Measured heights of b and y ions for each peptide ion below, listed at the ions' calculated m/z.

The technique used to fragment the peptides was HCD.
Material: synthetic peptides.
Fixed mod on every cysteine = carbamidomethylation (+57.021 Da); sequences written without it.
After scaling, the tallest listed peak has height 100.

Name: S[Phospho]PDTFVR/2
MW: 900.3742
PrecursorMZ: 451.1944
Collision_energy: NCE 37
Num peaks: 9
175.119 43 y1
265.058 1 b2
274.187 20 y2
367.695 6 y6^2
380.085 1 b3
421.256 28 y3
522.303 100 y4
637.330 53 y5
734.383 13 y6

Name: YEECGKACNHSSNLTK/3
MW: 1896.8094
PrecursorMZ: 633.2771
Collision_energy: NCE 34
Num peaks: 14
147.113 47 y1
248.160 24 y2
293.113 100 b2
566.264 15 y10^2
630.312 14 y11^2
649.352 30 y6
658.822 33 y12^2
738.838 52 y13^2
769.293 25 b13^2
803.359 40 y14^2
825.835 13 b14^2
867.880 35 y15^2
1060.484 23 y9
1131.521 17 y10

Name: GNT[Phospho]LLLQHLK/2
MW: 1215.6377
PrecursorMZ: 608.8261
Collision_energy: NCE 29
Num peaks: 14
147.113 23 y1
172.072 16 b2
260.197 18 y2
353.086 21 b3
376.245 7 y6^2
397.256 24 y3
432.787 6 y7^2
466.170 6 b4
523.294 3 y8^2
525.314 26 y4
638.398 84 y5
751.482 100 y6
864.567 40 y7
957.455 4 b8

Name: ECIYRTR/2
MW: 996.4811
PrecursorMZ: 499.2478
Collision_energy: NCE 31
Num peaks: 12
175.119 40 y1
276.167 22 y2
290.081 42 b2
298.169 4 y4^2
354.711 11 y5^2
403.165 7 b3
432.268 4 y3
434.727 100 y6^2
595.331 13 y4
708.415 11 y5
722.329 9 b5
823.377 11 b6

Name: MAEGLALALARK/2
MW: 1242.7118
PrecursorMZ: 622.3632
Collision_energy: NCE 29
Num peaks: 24
147.113 9 y1
203.085 42 b2
303.214 4 y2
332.127 16 b3
371.750 2 y7^2
374.251 15 y3
389.149 15 b4
428.292 5 y8^2
456.803 19 y9^2
487.335 20 y4
502.233 15 b5
521.324 45 y10^2
549.310 3 b11^2
556.843 35 y11^2
558.372 56 y5
573.270 18 b6
671.456 60 y6
686.354 8 b7
742.493 100 y7
757.391 3 b8
855.577 14 y8
912.599 51 y9
1041.641 36 y10
1112.679 13 y11